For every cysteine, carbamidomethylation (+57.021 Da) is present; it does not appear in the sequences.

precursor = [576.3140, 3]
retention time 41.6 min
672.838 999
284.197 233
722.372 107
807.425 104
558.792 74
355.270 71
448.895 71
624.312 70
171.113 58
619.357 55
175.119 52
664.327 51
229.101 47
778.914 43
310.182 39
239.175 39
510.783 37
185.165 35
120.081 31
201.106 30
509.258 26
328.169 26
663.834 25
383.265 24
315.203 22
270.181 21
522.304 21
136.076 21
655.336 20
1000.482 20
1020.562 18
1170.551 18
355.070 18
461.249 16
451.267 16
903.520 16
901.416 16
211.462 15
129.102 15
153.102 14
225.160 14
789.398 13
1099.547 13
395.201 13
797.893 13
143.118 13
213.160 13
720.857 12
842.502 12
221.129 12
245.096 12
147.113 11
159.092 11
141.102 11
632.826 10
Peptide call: LGLVPMVVEQSGRGER (prob. 99%)
PTMs: none; Formula: C73H127N23O23S; Monoisotopic mass: 1725.9196 Da; Mass error: +0.3 ppm; Cleavages seen: 9 of 15; Observed mass: 1725.920 Da; Cleavage: one end was not made by the enzyme
Peak assignments:
672.84  y12++
284.20  b3+
722.37  y13++
807.43  y15++
558.79  y10++
355.27  a4+
624.31  y11++
171.11  b2+
175.12  y1+
664.33  y12-NH3++
229.10  int(PM)
778.91  y14++
185.17  int(LV-CO)
201.11  int(PM-CO)
509.26  y9++
328.17  int(VPM)
663.83  y12-H2O++
383.27  b4+
270.18  int(GLV)
1000.48  y9-NH3+
901.42  y8-NH3+
153.10  b2-H2O+
789.40  y7+
1099.55  y10-NH3+
395.20  y7++
143.12  a2+
213.16  int(LV)

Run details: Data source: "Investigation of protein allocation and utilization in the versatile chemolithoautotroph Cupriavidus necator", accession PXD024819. Sample: Cupriavidus necator H16. Sample details: strain: H16 (DSM 428); genome: GCA_000009285.2; material: whole cells; setting: chemostat steady state; medium: minimal medium, ammonium limitation (fructose carbon source); dilution rate: 0.20 per hour. Protein digestion was performed with trypsin. Run on Q Exactive HF, fragmented with HCD.